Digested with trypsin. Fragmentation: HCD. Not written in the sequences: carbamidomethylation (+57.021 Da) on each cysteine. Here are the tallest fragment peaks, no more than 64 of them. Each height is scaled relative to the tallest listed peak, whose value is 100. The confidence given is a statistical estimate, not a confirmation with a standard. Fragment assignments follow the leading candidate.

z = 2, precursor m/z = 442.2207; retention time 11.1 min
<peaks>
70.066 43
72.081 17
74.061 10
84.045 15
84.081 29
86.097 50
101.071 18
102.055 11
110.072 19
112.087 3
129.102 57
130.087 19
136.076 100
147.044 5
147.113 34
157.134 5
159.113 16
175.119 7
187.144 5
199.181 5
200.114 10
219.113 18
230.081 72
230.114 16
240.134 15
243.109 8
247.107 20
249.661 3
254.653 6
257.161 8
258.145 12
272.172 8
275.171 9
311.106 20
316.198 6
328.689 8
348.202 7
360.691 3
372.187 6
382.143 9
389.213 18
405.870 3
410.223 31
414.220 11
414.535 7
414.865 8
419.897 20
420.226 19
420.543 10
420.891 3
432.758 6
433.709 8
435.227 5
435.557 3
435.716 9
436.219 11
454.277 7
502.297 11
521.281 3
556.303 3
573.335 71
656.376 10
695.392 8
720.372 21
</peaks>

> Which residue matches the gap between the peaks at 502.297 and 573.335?
Difference 71.038, in line with alanine (A) (residue mass 71.037).

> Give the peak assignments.
  84.045 Q-NH3 immonium
  84.081 K-NH3 immonium
  86.097 L/I immonium
  101.071 Q immonium
  129.102 y1-H2O
  130.087 y1-NH3
  136.076 Y immonium
  147.113 y1
  247.107 b2-CH4SO
  257.161 y2-H2O
  258.145 y2-NH3
  275.171 y2
  311.106 b2
  328.689 y6-CH4SO++
  360.691 y6++
  372.187 y3-NH3
  382.143 b3
  389.213 y3
  410.223 precursor-CH4SO++
  433.709 precursor-NH3++
  502.297 y4
  573.335 y5
  656.376 y6-CH4SO
  720.372 y6

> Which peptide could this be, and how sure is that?
YM(ox)AINQK
Confidence: near certain, 99%

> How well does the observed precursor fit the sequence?
Error in ppm: -0.1 (calculated m/z 442.2207).

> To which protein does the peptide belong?
Mis18-binding protein 1 (MIS18BP1, Q6P0N0), residues 640 to 646.